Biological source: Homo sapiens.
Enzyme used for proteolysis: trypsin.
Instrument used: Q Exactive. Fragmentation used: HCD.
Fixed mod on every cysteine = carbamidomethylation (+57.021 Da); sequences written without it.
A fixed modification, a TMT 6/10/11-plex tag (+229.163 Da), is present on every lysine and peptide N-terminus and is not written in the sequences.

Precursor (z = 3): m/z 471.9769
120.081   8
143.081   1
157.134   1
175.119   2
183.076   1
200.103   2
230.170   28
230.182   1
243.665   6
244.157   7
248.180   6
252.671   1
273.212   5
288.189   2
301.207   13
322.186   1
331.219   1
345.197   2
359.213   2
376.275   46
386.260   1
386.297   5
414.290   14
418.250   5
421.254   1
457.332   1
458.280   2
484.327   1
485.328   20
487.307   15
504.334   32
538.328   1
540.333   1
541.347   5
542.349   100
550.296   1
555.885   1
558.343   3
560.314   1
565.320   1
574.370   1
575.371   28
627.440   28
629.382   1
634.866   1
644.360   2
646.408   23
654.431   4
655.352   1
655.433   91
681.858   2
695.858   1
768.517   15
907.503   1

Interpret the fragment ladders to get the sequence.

The uncharged mass of the precursor at m/z 471.9769 (3+) is 1412.909 Da.

The y ions, taken from the C-terminus, build up from water plus a proton (19.018):
y1 376.275: +357.257 = K(+229.16)
y2 504.334: +128.059 = Q
y3 575.371: +71.037 = A
y4 646.408: +71.037 = A
Between the last y ion and the whole peptide (MH+): 767.51 = a gap that this step does not resolve

b series (read from the N-terminus; start 1.007, a proton):
b1 301.207: +300.200 = A with the terminal +229.16
b2 414.290: +113.083 = L/I
b3 485.328: +71.038 = A
b4 542.349: +57.021 = G
b5 655.433: +113.084 = L/I
b6 768.517: +113.084 = L/I

The matching sequence is ALAGLLAAQK, which has a calculated mass of 1412.912 Da. Note that the steps do not separate L from I.

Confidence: 99%
Peak identities:
- 542.349: b4+
- 655.433: b5+
- 376.275: y1+
- 504.334: y2+
- 575.371: y3+
- 230.170: cleaved tag
- 627.440: a5+
- 646.408: y4+
- 485.328: b3+
- 487.307: y2-NH3+
- 768.517: b6+
- 414.290: b2+
- 301.207: b1+
- 244.157: y2-NH3++
- 273.212: a1+
- 386.297: a2+
- 558.343: y3-NH3+
- 288.189: y3++
- 200.103: internal AQ
- 252.671: y2++
- 143.081: internal AA
- 629.382: y4-NH3+
- 457.332: a3+